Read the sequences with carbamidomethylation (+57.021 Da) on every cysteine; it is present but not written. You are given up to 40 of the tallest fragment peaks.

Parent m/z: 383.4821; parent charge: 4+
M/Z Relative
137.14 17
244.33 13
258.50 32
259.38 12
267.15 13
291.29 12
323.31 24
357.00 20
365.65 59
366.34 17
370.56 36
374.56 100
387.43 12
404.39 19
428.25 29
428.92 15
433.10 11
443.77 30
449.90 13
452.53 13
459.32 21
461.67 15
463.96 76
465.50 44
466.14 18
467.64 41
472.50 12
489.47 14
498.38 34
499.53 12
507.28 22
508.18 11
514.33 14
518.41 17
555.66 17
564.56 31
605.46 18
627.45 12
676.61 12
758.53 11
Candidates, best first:
- HEK[Label:13C(6)15N(2)]LELPASNIK[Label:13C(6)15N(2)]K[Label:13C(6)15N(2)] (99%)
Modifications: a heavy SILAC label on K3, a heavy SILAC label on K12 and a heavy SILAC label on K13; Calculated monoisotopic mass: 1529.8992 Da; Precursor error: +0.1 ppm; Matched intensity: 49%; Backbone bonds with an ion: 9 of 12; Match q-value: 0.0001; Protein's organism: Staphylococcus aureus; Precursor neutral mass: 1529.899 Da
Ions assigned: b8++ 463.96; y12+++ 465.50; b4-H2O or b9-H2O++ 498.38; y7+++ or b4++ 258.50; b10++ 564.56; y8++ 443.77; b7++ 428.25; b5++ 323.31; b9++ 507.28; y3 404.39; y5 605.46; y1-H2O 137.14; y4 518.41; b2 267.15; y2 291.29; y7++ or y3-NH3 387.43; b5-H2O 627.45; y6 676.61; b6 758.53

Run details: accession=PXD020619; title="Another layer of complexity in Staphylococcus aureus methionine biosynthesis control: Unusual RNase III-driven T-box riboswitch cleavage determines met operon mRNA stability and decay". The sample was taken from Staphylococcus aureus subsp. aureus str. Newman. The enzyme used for digestion was trypsin. MS/MS fragmentation: CID. Fragment m/z values are accurate only to about 0.5.